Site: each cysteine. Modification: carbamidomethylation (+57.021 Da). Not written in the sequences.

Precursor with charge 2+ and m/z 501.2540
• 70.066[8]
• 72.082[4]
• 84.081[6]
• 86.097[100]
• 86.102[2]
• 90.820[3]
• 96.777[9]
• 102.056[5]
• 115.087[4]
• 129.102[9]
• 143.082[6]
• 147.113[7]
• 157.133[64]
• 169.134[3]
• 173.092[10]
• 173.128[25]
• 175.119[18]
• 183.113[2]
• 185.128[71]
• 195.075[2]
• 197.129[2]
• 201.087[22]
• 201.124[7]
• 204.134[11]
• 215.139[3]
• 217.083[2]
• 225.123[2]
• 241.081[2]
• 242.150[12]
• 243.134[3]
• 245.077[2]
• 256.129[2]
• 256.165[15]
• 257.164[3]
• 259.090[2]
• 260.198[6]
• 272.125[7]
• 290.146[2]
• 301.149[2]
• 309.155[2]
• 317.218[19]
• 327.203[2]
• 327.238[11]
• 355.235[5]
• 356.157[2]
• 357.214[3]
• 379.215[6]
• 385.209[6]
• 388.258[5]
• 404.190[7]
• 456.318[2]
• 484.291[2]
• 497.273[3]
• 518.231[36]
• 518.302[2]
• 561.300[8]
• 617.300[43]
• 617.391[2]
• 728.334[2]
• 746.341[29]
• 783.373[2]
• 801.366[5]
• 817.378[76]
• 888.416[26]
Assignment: LAAEVNNDR
Match confidence: high, 99%
Molecular formula: C40H68N14O16 | Theoretical neutral mass: 1000.4938 Da | Precursor error: -0.3 ppm | Explained intensity: 73% | Bonds covered: 8 of 8 | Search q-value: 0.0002 | Precursor neutral mass: 1000.493 Da
Assigned peaks:
• 70.066[8] = unassigned
• 72.082[4] = imm V
• 84.081[6] = unassigned
• 86.097[100] = imm L/I
• 86.102[2] = unassigned
• 90.820[3] = unassigned
• 96.777[9] = unassigned
• 102.056[5] = imm E
• 115.087[4] = int AA-CO
• 129.102[9] = unassigned
• 143.082[6] = int AA
• 147.113[7] = unassigned
• 157.133[64] = a2+
• 169.134[3] = unassigned
• 173.092[10] = int AE-CO
• 173.128[25] = unassigned
• 175.119[18] = y1+
• 183.113[2] = unassigned
• 185.128[71] = b2+
• 195.075[2] = unassigned
• 197.129[2] = unassigned
• 201.087[22] = int AE
• 201.124[7] = unassigned
• 204.134[11] = unassigned
• 215.139[3] = unassigned
• 217.083[2] = unassigned
• 225.123[2] = unassigned
• 241.081[2] = unassigned
• 242.150[12] = unassigned
• 243.134[3] = unassigned
• 245.077[2] = unassigned
• 256.129[2] = unassigned
• 256.165[15] = b3+
• 257.164[3] = unassigned
• 259.090[2] = unassigned
• 260.198[6] = unassigned
• 272.125[7] = int AAE
• 290.146[2] = y2+
• 301.149[2] = unassigned
• 309.155[2] = y5++
• 317.218[19] = unassigned
• 327.203[2] = unassigned
• 327.238[11] = unassigned
• 355.235[5] = unassigned
• 356.157[2] = unassigned
• 357.214[3] = a4+
• 379.215[6] = unassigned
• 385.209[6] = b4+
• 388.258[5] = unassigned
• 404.190[7] = y3+
• 456.318[2] = unassigned
• 484.291[2] = unassigned
• 497.273[3] = unassigned
• 518.231[36] = y4+
• 518.302[2] = unassigned
• 561.300[8] = unassigned
• 617.300[43] = y5+
• 617.391[2] = unassigned
• 728.334[2] = y6-H2O+
• 746.341[29] = y6+
• 783.373[2] = unassigned
• 801.366[5] = unassigned
• 817.378[76] = y7+
• 888.416[26] = y8+

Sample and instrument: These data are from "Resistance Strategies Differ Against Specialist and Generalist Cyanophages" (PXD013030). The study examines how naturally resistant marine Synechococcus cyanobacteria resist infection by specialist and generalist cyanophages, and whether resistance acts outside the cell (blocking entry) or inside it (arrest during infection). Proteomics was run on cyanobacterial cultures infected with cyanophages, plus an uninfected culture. Conditions of this sample: organism: Synechococcus; treatment: cyanophage infection. For digestion, trypsin was used. Recorded with HCD fragmentation (instrument: Q Exactive).